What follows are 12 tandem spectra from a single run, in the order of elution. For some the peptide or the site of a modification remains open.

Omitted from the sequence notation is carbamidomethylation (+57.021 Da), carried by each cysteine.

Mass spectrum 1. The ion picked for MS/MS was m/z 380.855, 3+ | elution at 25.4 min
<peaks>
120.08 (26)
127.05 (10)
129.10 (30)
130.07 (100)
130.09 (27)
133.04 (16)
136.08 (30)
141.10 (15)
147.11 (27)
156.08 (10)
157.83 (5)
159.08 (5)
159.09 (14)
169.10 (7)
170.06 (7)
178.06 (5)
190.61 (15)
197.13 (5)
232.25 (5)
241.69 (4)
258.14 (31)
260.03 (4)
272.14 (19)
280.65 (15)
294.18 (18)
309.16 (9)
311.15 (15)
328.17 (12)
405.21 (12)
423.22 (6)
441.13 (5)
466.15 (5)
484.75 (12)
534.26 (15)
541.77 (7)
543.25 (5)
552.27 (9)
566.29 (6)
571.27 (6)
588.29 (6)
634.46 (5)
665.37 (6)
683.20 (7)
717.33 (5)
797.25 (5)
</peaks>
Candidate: GNRPYEEFK at M+1 (prob. 0.99)
Peak identities:
imm(Y) 136.08
y1-H2O 129.10
y1 147.11
y1-NH3 130.09
imm(F) 120.08
y2 294.18
y4-H2O 534.26
b3-NH3 311.15
b3 328.17
y3-H2O 405.21
y7^2 484.75
b3-NH3^2 156.08
y4 552.27
y8^2 541.77
b5 588.29
b5-NH3 571.27
b6 717.33

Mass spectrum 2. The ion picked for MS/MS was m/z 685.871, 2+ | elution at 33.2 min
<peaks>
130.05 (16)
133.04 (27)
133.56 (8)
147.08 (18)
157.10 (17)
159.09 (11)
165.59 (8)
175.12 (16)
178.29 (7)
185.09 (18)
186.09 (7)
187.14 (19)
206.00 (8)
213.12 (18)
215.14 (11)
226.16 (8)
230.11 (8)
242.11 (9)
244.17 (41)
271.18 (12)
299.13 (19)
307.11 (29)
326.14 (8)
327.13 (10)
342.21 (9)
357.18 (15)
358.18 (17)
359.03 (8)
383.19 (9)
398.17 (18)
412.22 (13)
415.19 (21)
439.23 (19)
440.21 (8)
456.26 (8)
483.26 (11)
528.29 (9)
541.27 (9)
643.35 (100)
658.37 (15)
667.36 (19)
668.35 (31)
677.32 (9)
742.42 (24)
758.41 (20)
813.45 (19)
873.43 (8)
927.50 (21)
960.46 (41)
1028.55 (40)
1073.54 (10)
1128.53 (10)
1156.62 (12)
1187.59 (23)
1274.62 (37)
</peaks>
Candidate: TLQTNAVPVNTGR (prob. 0.99)
Peak identities:
y6 643.35
y10 1028.55
y7 742.42
internal QTNA 415.19
y9 927.50
y8 813.45
a2 187.14
y1 175.12
internal PVNT 412.22
b2 215.14
b5-NH3 541.27
y5-H2O 528.29

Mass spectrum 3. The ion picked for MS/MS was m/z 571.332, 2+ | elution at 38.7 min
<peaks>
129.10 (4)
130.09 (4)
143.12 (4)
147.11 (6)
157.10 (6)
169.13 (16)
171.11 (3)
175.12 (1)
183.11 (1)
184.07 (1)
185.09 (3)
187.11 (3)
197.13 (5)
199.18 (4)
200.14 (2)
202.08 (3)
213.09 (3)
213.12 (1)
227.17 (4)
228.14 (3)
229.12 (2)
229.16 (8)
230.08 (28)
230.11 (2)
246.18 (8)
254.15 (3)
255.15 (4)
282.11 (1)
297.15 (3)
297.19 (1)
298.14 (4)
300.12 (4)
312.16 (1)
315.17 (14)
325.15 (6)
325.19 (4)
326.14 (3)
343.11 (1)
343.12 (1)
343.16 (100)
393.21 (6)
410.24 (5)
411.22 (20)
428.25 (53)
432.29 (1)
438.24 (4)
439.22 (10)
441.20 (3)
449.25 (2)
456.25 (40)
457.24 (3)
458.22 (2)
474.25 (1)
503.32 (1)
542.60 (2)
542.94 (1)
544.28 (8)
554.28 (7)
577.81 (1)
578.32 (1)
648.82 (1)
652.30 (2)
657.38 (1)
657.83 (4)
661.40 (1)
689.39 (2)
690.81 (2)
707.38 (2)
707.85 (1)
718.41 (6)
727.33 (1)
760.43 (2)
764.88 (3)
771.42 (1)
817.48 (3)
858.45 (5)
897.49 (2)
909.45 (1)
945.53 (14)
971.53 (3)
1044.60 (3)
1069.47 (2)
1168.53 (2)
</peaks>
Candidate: PVGAVGSAATALK (prob. 0.90)
Peak identities:
a2 169.13
y11 945.53
y8 718.41
y1 147.11
b2 197.13
y1-H2O 129.10
b4 325.19
y1-NH3 130.09
y12 1044.60
y9 817.48
b3 254.15
y4 432.29
y7 661.40
a4 297.19
y5 503.32

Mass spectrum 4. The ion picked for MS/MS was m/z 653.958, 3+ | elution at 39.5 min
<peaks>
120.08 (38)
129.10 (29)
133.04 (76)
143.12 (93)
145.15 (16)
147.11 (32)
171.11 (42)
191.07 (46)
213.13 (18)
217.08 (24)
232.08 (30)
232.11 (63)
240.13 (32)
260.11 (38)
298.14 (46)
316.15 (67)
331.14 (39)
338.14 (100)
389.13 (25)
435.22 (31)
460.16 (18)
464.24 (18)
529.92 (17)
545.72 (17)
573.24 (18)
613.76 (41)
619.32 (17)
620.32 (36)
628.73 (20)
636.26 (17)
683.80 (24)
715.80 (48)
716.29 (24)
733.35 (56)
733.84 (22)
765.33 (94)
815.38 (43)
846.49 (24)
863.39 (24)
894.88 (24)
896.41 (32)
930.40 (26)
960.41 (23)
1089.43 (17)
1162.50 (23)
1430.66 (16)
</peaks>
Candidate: VACVVGFHEGM(+15.99)YETSEK at M+1 (prob. 0.99)
Peak identities:
y13^2 765.33
a2 143.12
imm(C(cam)) 133.04
y12^2 715.80
b2 171.11
y10^2 613.76
b3 331.14
imm(F) 120.08
y1 147.11
y8-CH4SO 896.41
y1-H2O 129.10
y16^2 930.40
b12^2 683.80
y15^2 894.88
y8 960.41
y10-CH4SO 1162.50
y4 464.24
y9 1089.43

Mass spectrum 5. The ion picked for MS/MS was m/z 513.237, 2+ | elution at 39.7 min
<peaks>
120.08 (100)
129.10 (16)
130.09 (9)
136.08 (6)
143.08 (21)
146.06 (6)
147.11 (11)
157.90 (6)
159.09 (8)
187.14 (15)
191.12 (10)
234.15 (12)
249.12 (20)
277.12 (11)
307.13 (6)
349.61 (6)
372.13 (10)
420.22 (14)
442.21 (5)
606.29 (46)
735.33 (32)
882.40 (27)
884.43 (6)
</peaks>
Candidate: AAFEGEWSK at M+1 (prob. 0.90)
Peak identities:
imm(F) 120.08
y5 606.29
y6 735.33
y7 882.40
b2 143.08
internal FE-CO 249.12
y1-H2O 129.10
y3 420.22
y2 234.15
internal FE 277.12
y1 147.11
y1-NH3 130.09
imm(W) 159.09

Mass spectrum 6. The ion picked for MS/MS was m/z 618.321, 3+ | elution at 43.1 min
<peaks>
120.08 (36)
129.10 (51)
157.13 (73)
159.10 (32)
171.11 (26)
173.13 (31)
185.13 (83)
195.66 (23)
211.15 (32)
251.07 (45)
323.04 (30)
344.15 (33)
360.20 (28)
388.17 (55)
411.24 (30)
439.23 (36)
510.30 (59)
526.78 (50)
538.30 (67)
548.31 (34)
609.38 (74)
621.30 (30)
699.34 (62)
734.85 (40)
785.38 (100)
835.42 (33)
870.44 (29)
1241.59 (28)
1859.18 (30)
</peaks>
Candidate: IAVTAGVGSDHVDLN(+0.98)AANK (prob. 0.45) / IAVTAGVGSDHVDLNAAN(+0.98)K (prob. 0.35)
These differ only in where the modification sits.
Peak identities (first sequence):
y16^2 785.38
b2 185.13
a2 157.13
y14^2 699.34
y1-H2O 129.10
y12^2 621.30
y18^2 870.44
y12 1241.59

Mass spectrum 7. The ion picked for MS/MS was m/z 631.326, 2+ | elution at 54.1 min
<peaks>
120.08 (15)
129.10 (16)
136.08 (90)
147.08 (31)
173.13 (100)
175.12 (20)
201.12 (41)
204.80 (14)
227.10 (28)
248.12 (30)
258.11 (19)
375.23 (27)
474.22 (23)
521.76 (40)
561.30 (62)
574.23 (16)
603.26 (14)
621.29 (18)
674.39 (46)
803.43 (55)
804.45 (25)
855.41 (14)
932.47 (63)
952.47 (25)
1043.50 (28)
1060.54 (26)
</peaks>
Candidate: SLQEEIADTVR at M+1 (prob. 0.99)
Peak identities:
a2 173.13
y8 932.47
y5 561.30
y7 803.43
y6 674.39
b2 201.12
y9-H2O^2 521.76
y9-NH3 1043.50
y3 375.23
y9 1060.54
y1 175.12
internal QE 258.11

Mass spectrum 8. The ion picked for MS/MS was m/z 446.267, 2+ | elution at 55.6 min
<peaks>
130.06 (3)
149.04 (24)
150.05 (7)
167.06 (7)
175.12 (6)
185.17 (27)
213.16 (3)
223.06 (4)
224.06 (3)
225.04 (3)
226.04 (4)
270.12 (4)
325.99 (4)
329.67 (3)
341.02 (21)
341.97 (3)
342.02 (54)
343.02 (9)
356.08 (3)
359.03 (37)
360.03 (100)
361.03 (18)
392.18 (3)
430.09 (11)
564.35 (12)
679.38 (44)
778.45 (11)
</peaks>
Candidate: LVDYLLR (prob. 0.95)
Peak identities:
y5 679.38
a2 185.17
y4 564.35
y6 778.45
y1 175.12
internal DYL 392.18
b2 213.16

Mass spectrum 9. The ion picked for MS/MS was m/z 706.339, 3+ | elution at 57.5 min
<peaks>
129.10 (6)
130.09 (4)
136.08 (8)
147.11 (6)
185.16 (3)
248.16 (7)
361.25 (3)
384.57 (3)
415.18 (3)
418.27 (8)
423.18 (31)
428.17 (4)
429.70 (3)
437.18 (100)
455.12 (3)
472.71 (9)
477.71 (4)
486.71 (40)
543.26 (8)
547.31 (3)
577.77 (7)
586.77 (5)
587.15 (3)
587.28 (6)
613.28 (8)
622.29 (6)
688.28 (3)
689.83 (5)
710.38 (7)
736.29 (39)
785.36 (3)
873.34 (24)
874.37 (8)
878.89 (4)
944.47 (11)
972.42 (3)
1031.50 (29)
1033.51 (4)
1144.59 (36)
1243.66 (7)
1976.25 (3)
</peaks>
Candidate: DRGEYDHVISAYYEGLTK at M+1 (prob. 0.99)
Peak identities:
b7^2 437.18
b8^2 486.71
b6 736.29
y10 1144.59
y9 1031.50
b7 873.34
y8 944.47
b9^2 543.26
imm(Y) 136.08
b11-H2O^2 613.28
y4 418.27
y11 1243.66
b10-H2O^2 577.77
y6 710.38
y2 248.16
y1 147.11
b11^2 622.29
y1-H2O 129.10
b10^2 586.77
b7-H2O^2 428.17
b8-H2O^2 477.71
y1-NH3 130.09
b13^2 785.36
b8 972.42
y5 547.31
y3 361.25

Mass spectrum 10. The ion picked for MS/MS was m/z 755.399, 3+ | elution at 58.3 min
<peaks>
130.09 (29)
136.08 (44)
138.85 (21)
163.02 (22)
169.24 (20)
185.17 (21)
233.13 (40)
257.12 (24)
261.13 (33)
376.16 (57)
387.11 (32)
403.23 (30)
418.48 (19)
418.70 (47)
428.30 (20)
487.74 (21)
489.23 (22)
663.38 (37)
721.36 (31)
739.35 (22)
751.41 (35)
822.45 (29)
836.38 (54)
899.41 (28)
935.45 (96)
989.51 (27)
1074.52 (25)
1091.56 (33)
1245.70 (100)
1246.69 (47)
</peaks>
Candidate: M(+15.99)LDLAANATTPVQVAAHDAPIK at M+1 (prob. 0.90)
Peak identities:
y12 1245.70
b3 376.16
a2 233.13
y7 751.41
b2 261.13
y8 822.45
y1-NH3 130.09
internal AAN 257.12
y4 428.30

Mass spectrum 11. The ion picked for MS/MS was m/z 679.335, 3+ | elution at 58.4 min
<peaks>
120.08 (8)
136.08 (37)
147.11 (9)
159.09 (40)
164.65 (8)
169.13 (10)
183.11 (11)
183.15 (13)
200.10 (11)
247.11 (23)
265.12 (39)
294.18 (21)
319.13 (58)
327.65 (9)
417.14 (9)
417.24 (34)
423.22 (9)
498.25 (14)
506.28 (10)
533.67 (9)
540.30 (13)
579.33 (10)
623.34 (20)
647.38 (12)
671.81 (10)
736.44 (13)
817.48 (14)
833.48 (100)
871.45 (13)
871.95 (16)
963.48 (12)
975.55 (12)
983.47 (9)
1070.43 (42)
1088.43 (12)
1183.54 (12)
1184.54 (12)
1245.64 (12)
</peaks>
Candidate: EYSANSHGGANIPLSLEFK at M+2 (prob. 0.90)
Peak identities:
y7 833.48
b11-H2O 1070.43
a2 265.12
imm(Y) 136.08
y7^2 417.24
y2 294.18
y5 623.34
y17^2 iso1 871.95
y6 736.44
internal PLSLE 540.30
y17^2 871.45
b11 1088.43
y1 147.11
y3 423.22
imm(F) 120.08

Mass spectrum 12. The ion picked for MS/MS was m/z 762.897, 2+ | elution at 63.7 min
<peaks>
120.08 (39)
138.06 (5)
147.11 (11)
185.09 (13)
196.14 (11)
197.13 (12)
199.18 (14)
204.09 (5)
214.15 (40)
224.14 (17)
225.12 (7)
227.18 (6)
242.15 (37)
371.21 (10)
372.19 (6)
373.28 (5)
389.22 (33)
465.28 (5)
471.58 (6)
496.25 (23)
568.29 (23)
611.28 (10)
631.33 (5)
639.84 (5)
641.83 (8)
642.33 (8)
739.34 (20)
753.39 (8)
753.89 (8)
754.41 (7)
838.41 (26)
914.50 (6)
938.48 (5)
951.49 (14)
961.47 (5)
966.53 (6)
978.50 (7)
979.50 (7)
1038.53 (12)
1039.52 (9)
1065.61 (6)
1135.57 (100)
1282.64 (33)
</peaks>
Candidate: QLFPSIVQDGYTR at M+1 (prob. 0.99)
Peak identities:
y10 1135.57
a2 214.15
imm(F) 120.08
b2 242.15
y11 1282.64
b3 389.22
y7 838.41
y10^2 568.29
y4 496.25
y6 739.34
b2-H2O 224.14
y8 951.49
internal PS 185.09
y9 1038.53
y5 611.28
b3-H2O 371.21
y11^2 iso1 642.33
precursor-NH3^2 753.89
y11^2 641.83
precursor-H2O^2 753.39
b2-NH3 225.12
b3-NH3 372.19

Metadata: The study covers Lathyrus oleraceus and Aspergillus oryzae RIB40. The study asks how spore inoculum size affects solid-state fermentation of whole yellow pea by Aspergillus oryzae, grown for 7 days. Aqueous extracts of colonized peas from different inoculum sizes were compared by secretome proteomics, alongside enzyme assays, colonization, biomass loss and sporulation. Sample details: material: aqueous extract of colonized pea; time: 7 days; medium: whole yellow pea (solid-state fermentation). Digestion protease: trypsin. Acquisition instrument: Orbitrap Exploris 480.